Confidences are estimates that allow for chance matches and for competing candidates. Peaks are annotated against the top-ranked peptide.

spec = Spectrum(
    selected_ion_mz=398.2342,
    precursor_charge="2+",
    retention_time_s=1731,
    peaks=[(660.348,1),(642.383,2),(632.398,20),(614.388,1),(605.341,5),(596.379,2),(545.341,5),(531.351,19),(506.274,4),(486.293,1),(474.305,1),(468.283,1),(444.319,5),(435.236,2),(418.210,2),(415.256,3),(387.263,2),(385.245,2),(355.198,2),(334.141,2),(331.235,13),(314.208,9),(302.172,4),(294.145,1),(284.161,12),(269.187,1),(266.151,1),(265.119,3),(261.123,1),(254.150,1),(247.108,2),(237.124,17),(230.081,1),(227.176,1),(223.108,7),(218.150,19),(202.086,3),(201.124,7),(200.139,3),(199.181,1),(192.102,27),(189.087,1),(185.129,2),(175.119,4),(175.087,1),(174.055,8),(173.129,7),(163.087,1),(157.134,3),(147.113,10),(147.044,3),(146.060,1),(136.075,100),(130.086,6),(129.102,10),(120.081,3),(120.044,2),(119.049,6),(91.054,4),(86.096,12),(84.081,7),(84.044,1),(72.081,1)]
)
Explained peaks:
147.113: y1
218.150: y2
331.235: y3
444.319: y4
531.351: y5
632.398: y6
265.119: b2
129.102: y1-H2O
130.086: y1-NH3
200.139: y2-H2O
201.124: y2-NH3
314.208: y3-NH3
614.388: y6-H2O
247.108: b2-H2O
334.141: b3-H2O
237.124: a2
157.134: internal-LA-CO
185.129: internal-LA
189.087: internal-TS
199.181: internal-LL-CO
227.176: internal-LL
284.161: internal-TSL-H2O
302.172: internal-TSL
385.245: internal-SLLA
415.256: internal-TSLL
84.081: Imm-K-NH3
86.096: Imm-L/I
136.075: Imm-Y
Candidates, best first:
1. YTSLLAK 0.99
Modifications: none
Molecular formula: C37H62N8O11
Monoisotopic mass: 794.4538 Da
Precursor error: +0.1 ppm
Cleavages seen: 6 of 6
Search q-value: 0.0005
From protein: Tripeptidyl-peptidase 2 (KIW84_065364, A0A9D5A9N1)
Protein positions: 1188-1194
Neutral mass: 794.454 Da

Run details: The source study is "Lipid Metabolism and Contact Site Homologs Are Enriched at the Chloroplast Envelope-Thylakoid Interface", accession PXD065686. This sample is of Lathyrus oleraceus origin. Digestion was done with trypsin. Instrument | Orbitrap Eclipse.